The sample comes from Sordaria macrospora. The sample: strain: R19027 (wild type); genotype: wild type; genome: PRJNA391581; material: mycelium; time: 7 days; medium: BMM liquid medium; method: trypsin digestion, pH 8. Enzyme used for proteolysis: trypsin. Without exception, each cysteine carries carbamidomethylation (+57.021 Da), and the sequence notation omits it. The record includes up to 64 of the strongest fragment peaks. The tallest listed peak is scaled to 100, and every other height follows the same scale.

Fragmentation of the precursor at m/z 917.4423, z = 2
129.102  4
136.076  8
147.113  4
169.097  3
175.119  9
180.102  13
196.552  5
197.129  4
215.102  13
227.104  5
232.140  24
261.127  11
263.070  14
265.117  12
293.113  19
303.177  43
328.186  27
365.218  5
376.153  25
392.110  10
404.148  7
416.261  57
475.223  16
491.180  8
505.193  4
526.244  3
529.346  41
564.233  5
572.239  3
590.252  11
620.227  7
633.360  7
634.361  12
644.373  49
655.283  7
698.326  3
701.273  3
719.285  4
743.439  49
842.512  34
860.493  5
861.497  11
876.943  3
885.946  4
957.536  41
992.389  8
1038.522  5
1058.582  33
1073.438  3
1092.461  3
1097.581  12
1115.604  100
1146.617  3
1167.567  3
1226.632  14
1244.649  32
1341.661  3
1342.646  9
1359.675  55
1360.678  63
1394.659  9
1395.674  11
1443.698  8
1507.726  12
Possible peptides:
#1 VDLM[Oxidation]DEGTDVVDILAGR (90%)
Modifications: oxidation on M4; Molecular formula: C76H128N20O30S; Theoretical neutral mass: 1832.8826 Da; Error: -6.8 ppm; Explained intensity: 78%; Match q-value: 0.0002; Taxon: Sordaria macrospora; Neutral mass: 1832.870 Da; Order taken from the database: V1-D2
Annotation: y1 at 175.119, b2 at 215.102, y2 at 232.140, internal-LM[Oxidation] at 261.127, internal-M[Oxidation]D at 263.070, y3 at 303.177, b3 at 328.186, internal-DLM[Oxidation] at 376.153, internal-M[Oxidation]DE at 392.110, y4 at 416.261, b4 at 475.223, internal-DLM[Oxidation]D at 491.180, internal-LM[Oxidation]DE at 505.193, y5 at 529.346, b5-H2O at 572.239, b5 at 590.252, y6 at 644.373, b6 at 719.285, y7 at 743.439, y8 at 842.512, y9 at 957.536, b9 at 992.389, y10 at 1058.582, b10-H2O at 1073.438, y11 at 1115.604, y12-H2O at 1226.632, y12 at 1244.649, y13-H2O at 1341.661, y13-NH3 at 1342.646, y13 at 1359.675, y13 isotope at 1360.678